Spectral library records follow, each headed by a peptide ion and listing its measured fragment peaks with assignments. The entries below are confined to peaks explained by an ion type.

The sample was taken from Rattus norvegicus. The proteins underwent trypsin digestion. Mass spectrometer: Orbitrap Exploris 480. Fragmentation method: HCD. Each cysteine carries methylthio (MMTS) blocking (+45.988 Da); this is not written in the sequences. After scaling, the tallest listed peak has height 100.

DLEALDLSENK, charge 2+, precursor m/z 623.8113
129.102 / 16 y1-H2O
147.113 / 13 y1
201.124 / 100 a2
229.120 / 43 b2
358.161 / 22 b3
477.231 / 16 y4
590.318 / 12 y5
818.426 / 22 y7
889.461 / 35 y8
1018.506 / 30 y9
Reliability: secure

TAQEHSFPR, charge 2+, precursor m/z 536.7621
110.071 / 100 Imm-H
145.097 / 13 a2
173.092 / 6 b2
175.119 / 6 y1
272.171 / 6 y2
441.713 / 9 y7-H2O^2
442.208 / 14 y7-NH3^2
486.239 / 8 y8^2
506.272 / 16 y4
528.253 / 7 precursor-NH3^2
643.330 / 13 y5
772.372 / 14 y6
900.440 / 6 y7
Reliability: secure